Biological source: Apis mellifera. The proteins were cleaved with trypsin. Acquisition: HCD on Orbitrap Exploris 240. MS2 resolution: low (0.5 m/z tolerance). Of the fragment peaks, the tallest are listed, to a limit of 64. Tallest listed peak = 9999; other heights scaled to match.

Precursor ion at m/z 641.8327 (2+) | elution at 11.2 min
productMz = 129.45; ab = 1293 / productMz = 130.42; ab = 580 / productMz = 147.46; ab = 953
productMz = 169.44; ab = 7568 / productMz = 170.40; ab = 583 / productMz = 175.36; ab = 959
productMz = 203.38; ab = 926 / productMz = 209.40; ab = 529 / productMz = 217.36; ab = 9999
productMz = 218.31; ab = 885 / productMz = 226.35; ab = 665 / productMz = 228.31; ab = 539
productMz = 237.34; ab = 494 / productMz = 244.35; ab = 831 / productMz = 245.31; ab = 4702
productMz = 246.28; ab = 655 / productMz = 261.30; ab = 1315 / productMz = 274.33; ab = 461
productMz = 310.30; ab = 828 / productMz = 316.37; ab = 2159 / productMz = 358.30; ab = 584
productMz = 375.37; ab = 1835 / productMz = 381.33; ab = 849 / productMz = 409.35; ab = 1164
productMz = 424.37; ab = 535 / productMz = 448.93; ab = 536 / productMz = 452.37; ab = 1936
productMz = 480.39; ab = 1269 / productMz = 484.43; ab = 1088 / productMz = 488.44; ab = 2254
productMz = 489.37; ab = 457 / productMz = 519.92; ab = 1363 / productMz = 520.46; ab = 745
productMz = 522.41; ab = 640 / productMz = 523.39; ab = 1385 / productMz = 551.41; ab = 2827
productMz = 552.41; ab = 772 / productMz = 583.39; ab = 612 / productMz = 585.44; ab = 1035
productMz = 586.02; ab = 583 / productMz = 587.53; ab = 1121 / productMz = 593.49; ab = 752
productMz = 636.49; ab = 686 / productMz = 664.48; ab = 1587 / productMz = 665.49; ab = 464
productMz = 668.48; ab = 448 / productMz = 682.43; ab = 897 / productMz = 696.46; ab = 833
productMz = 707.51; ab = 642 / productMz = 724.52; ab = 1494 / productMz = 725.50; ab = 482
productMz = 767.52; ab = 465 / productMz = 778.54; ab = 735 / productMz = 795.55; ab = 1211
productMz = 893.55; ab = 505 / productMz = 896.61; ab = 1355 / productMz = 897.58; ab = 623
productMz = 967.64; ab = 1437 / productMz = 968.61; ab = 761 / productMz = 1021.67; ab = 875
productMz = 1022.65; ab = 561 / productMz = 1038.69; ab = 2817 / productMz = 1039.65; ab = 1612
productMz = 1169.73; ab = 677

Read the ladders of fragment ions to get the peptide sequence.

Taking the precursor at m/z 641.8327 with its charge of 2+, we get a neutral mass of 1281.651 Da.

The y ions, taken from the C-terminus, build up from water plus a proton (19.018):
y2 261.30: +242.28 = possibly E + L/I, or K/Q + N
y3 375.37: +114.07 = N
y4 488.44: +113.07 = L/I
y5 587.53: +99.09 = V
y6 724.52: +136.99 = H
y8 896.61: +172.09 = possibly A + T, or D + G
y9 967.64: +71.03 = A
y10 1038.69: +71.05 = A
y11 1169.73: +131.04 = M
Going from the last y ion to the whole peptide (MH+): 112.93 = L/I

The b series goes from the N-terminus, and its starting value is a proton (1.007):
b2 245.31: +244.30 = possibly D + E, or F + P, or L/I + M, or M(+15.99) + P
b3 316.37: +71.06 = A
b ion 696.46: +380.09 = residues not identified by this step
b ion 795.55: +99.09 = V
b ion 1022.65: +227.10 = possibly A + R, or K/Q + V, or L/I + N
What is left from the last b ion to MH+ less water: 242.00 = possibly E + L/I, or K/Q + N

Sequence with mass gaps: LMAA<172.09>HVLN<242.28>. Any L could be I.

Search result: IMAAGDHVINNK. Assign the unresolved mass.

Gap 172.09 -> GD (172.048)
Gap 242.28 -> NK (242.138)
Its calculated mass is 1281.650 Da, and the precursor gives 1281.651.

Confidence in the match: 0.99
Ion assignments:
m/z 261.30: y2
m/z 375.37: y3
m/z 488.44: y4
m/z 587.53: y5
m/z 724.52: y6
m/z 896.61: y8
m/z 448.93: y8^2
m/z 967.64: y9
m/z 484.43: y9^2
m/z 1038.69: y10
m/z 519.92: y10^2
m/z 1169.73: y11
m/z 585.44: y11^2
m/z 245.31: b2
m/z 316.37: b3
m/z 696.46: b7
m/z 795.55: b8
m/z 1022.65: b10
m/z 244.35: y2-17
m/z 358.30: y3-17
m/z 707.51: y6-17
m/z 1021.67: y10-17
m/z 778.54: b8-17
m/z 217.36: a2
m/z 668.48: a7
m/z 767.52: a8
m/z 489.37: y4 isotope
m/z 725.50: y6 isotope
m/z 897.58: y8 isotope
m/z 968.61: y9 isotope
m/z 1039.65: y10 isotope